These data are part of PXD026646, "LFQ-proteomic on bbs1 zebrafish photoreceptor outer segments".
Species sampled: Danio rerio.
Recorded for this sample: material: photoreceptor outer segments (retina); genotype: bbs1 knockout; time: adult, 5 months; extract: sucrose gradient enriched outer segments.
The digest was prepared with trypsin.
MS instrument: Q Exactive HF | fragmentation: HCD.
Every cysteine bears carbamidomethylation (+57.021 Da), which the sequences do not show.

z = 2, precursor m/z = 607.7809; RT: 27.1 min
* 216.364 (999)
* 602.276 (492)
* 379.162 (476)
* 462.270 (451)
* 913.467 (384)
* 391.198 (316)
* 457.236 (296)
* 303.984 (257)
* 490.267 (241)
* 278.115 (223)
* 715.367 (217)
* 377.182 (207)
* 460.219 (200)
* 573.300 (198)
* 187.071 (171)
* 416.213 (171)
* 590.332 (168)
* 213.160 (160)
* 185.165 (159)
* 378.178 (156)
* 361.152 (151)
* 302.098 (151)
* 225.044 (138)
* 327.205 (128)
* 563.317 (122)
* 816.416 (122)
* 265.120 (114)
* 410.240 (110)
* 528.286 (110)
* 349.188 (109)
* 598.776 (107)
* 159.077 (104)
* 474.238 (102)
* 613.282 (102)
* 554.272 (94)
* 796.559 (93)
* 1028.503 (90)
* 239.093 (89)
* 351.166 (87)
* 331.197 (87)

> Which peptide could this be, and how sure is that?
ADDPTLGEGPDK - firm

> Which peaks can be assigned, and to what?
416.213	y_4
602.276	y_6 +GE
715.367	y_7 +L
816.416	y_8 +T
913.467	y_9 +P
457.236	y_9²⁺
1028.503	y_10 +D
187.071	b_2 +AD
302.098	b_3 +D
613.282	b_6 +PTL
159.077	a_2
598.776	precursor-H2O²⁺

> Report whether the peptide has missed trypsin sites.
The peptide contains none.

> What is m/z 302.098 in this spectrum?
m/z 302.098: b_3, the first 3 residues (ADD), charge 1+.

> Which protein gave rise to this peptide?
Syntaxin-binding protein 1 (stxbp1b, A2BGE0), residues 214 to 225.

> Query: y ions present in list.
y4, y6, y7, y8, y9 and y10.